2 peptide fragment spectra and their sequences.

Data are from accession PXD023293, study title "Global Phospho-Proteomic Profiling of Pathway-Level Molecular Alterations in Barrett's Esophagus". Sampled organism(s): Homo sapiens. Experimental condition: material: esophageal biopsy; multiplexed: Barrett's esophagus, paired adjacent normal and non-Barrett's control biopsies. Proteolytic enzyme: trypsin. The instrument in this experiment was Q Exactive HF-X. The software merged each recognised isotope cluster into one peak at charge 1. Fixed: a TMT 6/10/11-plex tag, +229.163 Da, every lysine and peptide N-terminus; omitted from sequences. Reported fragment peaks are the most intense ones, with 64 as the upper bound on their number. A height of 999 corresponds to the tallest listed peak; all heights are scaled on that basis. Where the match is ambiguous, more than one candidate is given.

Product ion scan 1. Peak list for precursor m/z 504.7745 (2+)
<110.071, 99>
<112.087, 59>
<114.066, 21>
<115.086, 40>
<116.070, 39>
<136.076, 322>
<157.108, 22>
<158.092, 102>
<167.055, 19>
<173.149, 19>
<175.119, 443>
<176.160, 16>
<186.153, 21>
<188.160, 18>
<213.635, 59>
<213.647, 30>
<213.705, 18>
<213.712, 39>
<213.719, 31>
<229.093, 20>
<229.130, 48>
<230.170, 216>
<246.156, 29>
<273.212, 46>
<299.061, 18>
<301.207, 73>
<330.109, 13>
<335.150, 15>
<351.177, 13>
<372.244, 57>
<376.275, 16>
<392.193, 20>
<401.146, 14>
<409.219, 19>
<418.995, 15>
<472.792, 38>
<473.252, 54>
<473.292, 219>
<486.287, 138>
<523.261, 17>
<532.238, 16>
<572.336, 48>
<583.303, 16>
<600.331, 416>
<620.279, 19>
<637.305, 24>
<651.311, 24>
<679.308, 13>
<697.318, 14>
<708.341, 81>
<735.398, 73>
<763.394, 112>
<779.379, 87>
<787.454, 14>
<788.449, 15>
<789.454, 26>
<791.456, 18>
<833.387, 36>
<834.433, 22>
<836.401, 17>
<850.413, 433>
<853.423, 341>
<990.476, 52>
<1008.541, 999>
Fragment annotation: 175.119 -> y1 +R; 246.156 -> y2 +A; 409.219 -> y3 +Y; 523.261 -> y4 +N; 637.305 -> y5 +N; 708.341 -> y6 +A; 301.207 -> b1 +A; 372.244 -> b2 +A; 486.287 -> b3 +N; 600.331 -> b4 +N; 763.394 -> b5 +Y; 834.433 -> b6 +A; 157.108 -> y1-H2O; 158.092 -> y1-NH3; 229.130 -> y2-NH3; 392.193 -> y3-NH3; 620.279 -> y5-NH3; 583.303 -> b4-NH3; 273.212 -> a1; 572.336 -> a4; 735.398 -> a5; 1008.541 -> prec; 112.087 -> Imm-R-NH3; 136.076 -> Imm-Y; 230.170 -> tag ion
Suggested sequence: AANNYAR
Match confidence: near certain, 99%
Modified residues: only the fixed ones | Calculated mass: 1007.5351 Da | Bond coverage: 6 of 6

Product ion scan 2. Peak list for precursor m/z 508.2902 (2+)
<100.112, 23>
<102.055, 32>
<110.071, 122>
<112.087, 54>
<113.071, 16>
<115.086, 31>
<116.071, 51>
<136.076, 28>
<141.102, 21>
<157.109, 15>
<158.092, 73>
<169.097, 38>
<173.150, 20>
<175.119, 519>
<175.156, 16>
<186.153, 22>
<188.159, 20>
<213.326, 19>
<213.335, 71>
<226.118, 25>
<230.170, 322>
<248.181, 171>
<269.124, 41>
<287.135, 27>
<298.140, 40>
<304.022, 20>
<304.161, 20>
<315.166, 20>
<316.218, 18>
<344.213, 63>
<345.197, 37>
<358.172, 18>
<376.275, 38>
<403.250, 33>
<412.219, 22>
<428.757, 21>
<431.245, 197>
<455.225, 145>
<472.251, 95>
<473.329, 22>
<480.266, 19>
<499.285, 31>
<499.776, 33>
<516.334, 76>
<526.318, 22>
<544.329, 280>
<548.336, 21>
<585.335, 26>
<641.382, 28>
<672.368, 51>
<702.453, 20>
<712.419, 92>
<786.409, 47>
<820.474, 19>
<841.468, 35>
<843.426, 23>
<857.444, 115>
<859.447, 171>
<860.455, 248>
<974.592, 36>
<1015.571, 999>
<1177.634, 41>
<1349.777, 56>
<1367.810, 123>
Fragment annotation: 175.119 -> y1 +R; 304.161 -> y2 +E; 472.251 -> y4 +PA; 585.335 -> y5 +L; 672.368 -> y6 +S; 344.213 -> b1 +N; 431.245 -> b2 +S; 544.329 -> b3 +L; 641.382 -> b4 +P; 712.419 -> b5 +A; 841.468 -> b6 +E; 157.109 -> y1-H2O; 158.092 -> y1-NH3; 287.135 -> y2-NH3; 358.172 -> y3-NH3; 455.225 -> y4-NH3; 526.318 -> b3-H2O; 316.218 -> a1; 403.250 -> a2; 516.334 -> a3; 499.285 -> prec-H2O 2+; 499.776 -> prec-NH3 2+; 1015.571 -> prec; 298.140 -> int. PAE; 102.055 -> Imm-E; 112.087 -> Imm-R-NH3; 230.170 -> tag ion
Suggested sequence: NSLPAER
Match confidence: near certain, 99%
Modified residues: only the fixed ones | Calculated mass: 1014.5661 Da | Bond coverage: 6 of 6 | Protein: Glycylpeptide N-tetradecanoyltransferase 1 (NMT1, P30419)